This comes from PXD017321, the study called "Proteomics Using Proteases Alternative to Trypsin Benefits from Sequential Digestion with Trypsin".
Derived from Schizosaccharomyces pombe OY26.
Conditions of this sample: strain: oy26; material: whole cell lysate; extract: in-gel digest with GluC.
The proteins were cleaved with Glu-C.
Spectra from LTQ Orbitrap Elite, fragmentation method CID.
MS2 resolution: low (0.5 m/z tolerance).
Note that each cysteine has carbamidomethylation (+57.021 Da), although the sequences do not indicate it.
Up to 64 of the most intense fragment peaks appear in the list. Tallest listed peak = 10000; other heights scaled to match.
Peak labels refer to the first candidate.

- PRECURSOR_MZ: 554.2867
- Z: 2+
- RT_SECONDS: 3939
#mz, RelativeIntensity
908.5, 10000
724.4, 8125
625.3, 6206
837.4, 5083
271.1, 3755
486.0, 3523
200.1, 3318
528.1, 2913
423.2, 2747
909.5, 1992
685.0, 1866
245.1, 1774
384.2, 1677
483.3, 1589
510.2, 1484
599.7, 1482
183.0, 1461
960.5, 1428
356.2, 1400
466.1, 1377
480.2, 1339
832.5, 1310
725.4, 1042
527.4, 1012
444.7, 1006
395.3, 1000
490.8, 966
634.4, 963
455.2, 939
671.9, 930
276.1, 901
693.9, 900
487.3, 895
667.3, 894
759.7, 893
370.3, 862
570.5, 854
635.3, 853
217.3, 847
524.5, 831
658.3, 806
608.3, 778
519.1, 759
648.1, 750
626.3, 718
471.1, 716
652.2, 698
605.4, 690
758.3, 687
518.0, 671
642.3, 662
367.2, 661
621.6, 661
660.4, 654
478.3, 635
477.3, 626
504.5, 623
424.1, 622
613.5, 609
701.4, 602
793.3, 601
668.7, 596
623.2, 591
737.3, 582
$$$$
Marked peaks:
908.5: y8
724.4: y6
625.3: y5
837.4: y7
271.1: b3
200.1: b2
423.2: y3
909.5: y8+i
384.2: b4
483.3: b5
183.0: b2-NH3
960.5: b9
356.2: a4
832.5: b8
725.4: y6+i
276.1: y2
667.3: b7-H2O
608.3: y5-NH3
626.3: y5+i
367.2: b4-NH3
424.1: y3+i
Possible sequences:
* AQAIVSDFKE	secure
Elemental formula: C49H78N12O17
Monoisotopic mass: 1106.5608 Da
Precursor mass error: -1.8 ppm
Matched intensity: 57%
Cleavages seen: 7 of 9
Source protein: Probable coatomer subunit zeta (ret3, O74891)
Position in protein: 158-167
Measured neutral mass: 1106.559 Da
Stretches of unproven order: A1-Q2, S6-D7